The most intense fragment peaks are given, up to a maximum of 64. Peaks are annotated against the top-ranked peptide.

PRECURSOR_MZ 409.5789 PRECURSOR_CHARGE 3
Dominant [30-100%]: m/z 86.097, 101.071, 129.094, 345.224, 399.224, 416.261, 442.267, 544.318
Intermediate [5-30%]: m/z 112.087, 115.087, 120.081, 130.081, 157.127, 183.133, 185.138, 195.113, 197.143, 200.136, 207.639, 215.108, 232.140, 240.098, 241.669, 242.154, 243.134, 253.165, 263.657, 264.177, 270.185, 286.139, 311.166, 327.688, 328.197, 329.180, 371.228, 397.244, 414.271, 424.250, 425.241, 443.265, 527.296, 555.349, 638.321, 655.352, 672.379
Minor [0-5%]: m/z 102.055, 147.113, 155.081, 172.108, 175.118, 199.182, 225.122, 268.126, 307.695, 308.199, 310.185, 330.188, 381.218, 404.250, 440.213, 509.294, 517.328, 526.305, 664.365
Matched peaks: 86.097 [imm. L/I]; 101.071 [imm. Q]; 102.055 [imm. E]; 112.087 [imm. R-NH3]; 200.136 [b2]; 225.122 [internal EI-H2O]; 232.140 [y2]; 243.134 [internal EI]; 328.197 [y3-NH3]; 329.180 [b3]; 345.224 [y3]; 371.228 [internal KEI]; 414.271 [a4]; 416.261 [y4]; 424.250 [b4-H2O]; 425.241 [b4-NH3]; 442.267 [b4]; 527.296 [y5-NH3]; 544.318 [y5]; 555.349 [b5]; 655.352 [y6-NH3]; 672.379 [y6]
Assignment: AKEILQQALRG
Certainty: high
Calculated monoisotopic mass: 1225.7143 Da
Bonds covered: 8 of 10
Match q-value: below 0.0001
From protein: Retinol-binding protein 3 (Rbp3, P49194)
Protein positions: 1224-1234
Species: Mus musculus
Order not shown by the fragments: A1-K2, R10-G11

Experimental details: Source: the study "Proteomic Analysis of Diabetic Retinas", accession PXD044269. The specimen is from Mus musculus. Experimental condition: strain: C57BL/6J; material: retina; extract: global proteome (no glycan enrichment). The peptides result from digestion with trypsin. Instrument of acquisition: LTQ Orbitrap Velos.